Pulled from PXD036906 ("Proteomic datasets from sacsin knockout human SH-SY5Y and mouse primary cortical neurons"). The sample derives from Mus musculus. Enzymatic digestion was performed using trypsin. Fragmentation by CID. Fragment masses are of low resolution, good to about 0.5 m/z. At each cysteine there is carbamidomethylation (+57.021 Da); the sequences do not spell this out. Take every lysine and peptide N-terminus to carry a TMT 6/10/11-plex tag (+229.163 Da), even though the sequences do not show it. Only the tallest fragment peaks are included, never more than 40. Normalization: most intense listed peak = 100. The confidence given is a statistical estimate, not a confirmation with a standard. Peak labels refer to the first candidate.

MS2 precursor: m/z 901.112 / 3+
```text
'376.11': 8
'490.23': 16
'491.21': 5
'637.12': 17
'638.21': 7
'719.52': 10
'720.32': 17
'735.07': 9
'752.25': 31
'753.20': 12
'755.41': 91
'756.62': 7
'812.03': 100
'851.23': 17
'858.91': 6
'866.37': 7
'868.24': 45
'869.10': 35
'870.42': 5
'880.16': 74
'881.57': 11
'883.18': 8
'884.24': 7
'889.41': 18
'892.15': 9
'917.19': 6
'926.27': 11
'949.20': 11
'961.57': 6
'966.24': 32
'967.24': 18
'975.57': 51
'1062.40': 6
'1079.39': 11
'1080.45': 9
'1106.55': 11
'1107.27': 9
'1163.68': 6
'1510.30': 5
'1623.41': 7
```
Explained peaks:
812.03 → b13++ or y12++
755.41 → b12++
975.57 → b16++
868.24 → b14++
966.24 → y6+
752.25 → y4+
967.24 → y6+ isotope
851.23 → y5+
637.12 → y3+
490.23 → y2+
753.20 → y4+ isotope
1079.39 → y7+
1106.55 → b18++
926.27 → b15++
949.20 → y6-NH3+ or a7+
719.52 → b11++
735.07 → y4-NH3+
1080.45 → y7+ isotope
376.11 → y1+
638.21 → y3+ isotope
1623.41 → y12+
1062.40 → y7-NH3+
1163.68 → b19++
491.21 → y2+ isotope
Proposed peptide: VSADTCNTCEAALLDVDFNK, probability 90%
Elemental formula: C108[13C]8H187N27[15N]2O40S2 | Monoisotopic mass: 2700.3141 Da | Share of listed intensity explained: 70% | Backbone bonds with an ion: 10 of 19 | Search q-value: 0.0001 | Protein's organism: Mus musculus | Order taken from the database: V1-T8, C9-A11